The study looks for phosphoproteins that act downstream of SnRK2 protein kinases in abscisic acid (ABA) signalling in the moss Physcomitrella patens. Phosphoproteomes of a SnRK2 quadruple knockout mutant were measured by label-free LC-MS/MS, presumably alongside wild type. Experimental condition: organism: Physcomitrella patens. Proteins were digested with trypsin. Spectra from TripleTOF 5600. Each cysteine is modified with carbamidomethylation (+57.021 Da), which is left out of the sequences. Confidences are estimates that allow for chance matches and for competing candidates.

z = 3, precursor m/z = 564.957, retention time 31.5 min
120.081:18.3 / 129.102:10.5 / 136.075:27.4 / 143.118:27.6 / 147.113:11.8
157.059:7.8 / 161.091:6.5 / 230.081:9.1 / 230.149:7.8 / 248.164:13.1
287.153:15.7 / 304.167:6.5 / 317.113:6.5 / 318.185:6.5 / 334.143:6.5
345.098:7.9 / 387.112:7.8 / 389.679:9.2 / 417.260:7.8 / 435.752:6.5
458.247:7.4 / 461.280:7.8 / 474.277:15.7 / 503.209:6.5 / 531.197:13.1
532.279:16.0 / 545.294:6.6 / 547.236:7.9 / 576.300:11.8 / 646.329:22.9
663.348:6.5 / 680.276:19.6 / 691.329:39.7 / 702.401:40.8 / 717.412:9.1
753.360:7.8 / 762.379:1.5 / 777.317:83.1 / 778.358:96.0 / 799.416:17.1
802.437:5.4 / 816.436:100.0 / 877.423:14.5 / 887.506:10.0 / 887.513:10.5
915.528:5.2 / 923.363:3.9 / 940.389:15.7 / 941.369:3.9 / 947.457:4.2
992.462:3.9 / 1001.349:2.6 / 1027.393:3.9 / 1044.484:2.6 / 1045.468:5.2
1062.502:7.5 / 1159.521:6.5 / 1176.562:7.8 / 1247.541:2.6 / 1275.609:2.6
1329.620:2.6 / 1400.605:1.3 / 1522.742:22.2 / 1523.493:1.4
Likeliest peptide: GIFRLDNVSDDNVTK (99%)
Modified residues: none
Chemical formula: C72H117N21O26
Explained intensity: 55%
Peak identities:
  120.081 immonium F
  129.102 y1-H2O
  143.118 a2
  147.113 y1
  230.149 y2-H2O
  248.164 y2
  318.185 b3
  389.679 y7²⁺
  417.260 internal IFR
  458.247 b8²⁺
  461.280 y4
  474.277 b4
  576.300 y5
  691.329 y6
  702.401 b6
  753.360 y13-NH3²⁺
  778.358 y7
  799.416 b7-NH3
  816.436 b7
  877.423 y8
  1329.620 b12-NH3
  1522.742 y13